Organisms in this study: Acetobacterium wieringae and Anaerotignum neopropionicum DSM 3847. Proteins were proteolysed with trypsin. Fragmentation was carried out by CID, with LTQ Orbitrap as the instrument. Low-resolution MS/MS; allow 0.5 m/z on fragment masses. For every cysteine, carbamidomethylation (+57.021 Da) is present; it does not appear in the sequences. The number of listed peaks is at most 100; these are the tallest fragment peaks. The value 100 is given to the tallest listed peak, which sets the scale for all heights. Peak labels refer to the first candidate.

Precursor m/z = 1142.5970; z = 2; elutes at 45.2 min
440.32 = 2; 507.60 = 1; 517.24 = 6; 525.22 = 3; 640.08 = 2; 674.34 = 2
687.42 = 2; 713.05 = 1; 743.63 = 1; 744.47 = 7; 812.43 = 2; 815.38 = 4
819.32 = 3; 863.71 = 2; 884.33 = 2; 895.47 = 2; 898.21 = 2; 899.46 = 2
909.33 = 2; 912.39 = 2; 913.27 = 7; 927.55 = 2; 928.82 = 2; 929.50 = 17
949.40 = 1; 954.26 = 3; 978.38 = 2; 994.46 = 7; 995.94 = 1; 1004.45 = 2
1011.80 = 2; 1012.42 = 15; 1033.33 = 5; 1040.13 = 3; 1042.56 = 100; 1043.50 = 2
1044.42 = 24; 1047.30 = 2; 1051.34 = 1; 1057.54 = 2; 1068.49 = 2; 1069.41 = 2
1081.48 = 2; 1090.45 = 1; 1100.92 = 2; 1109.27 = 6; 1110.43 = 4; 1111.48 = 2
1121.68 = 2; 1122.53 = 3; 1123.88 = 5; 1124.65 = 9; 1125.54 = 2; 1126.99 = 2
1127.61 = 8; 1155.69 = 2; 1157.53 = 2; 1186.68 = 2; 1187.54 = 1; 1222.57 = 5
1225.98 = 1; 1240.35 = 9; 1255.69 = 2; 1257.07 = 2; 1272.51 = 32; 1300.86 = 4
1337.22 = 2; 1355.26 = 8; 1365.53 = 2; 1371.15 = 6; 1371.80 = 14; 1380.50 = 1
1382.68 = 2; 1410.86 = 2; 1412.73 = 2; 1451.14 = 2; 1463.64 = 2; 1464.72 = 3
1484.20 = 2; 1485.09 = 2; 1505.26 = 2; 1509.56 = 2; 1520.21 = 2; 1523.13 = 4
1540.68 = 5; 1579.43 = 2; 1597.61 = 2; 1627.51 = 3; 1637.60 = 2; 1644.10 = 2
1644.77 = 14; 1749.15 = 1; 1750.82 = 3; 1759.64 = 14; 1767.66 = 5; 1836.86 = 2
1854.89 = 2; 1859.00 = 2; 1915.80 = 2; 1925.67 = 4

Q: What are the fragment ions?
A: 517.24 y(5) | 744.47 y(8) | 815.38 y(9) | 929.50 y(10) | 1044.42 y(11) | 1272.51 y(13) | 1371.80 y(14) | 1644.77 y(16) | 1759.64 y(17) | 1915.80 y(19) | 1042.56 y(21)++ | 525.22 b(6) | 913.27 b(9) | 1012.42 b(10) | 1127.61 b(11) | 1240.35 b(12) | 1540.68 b(15) | 1767.66 b(18) | 1854.89 b(19) | 1925.67 b(20) | 912.39 y(10)-NH3 | 994.46 b(10)-H2O | 1109.27 b(11)-H2O | 1222.57 b(12)-H2O | 1750.82 b(18)-NH3 | 1110.43 b(11)-H2O M+1

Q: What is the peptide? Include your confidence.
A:
1. LSPAGVDCLVDLDNAGGISAVLK | 0.99

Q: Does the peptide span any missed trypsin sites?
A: Zero missed sites.

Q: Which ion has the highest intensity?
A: m/z 1042.56 is identified as y(21)++, representing the last 21 residues (PAGVDCLVDLDNAGGISAVLK), charge 2+.

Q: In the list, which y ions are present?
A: y5, y8, y9, y10, y11, y13, y14, y16, y17, y19 and y21.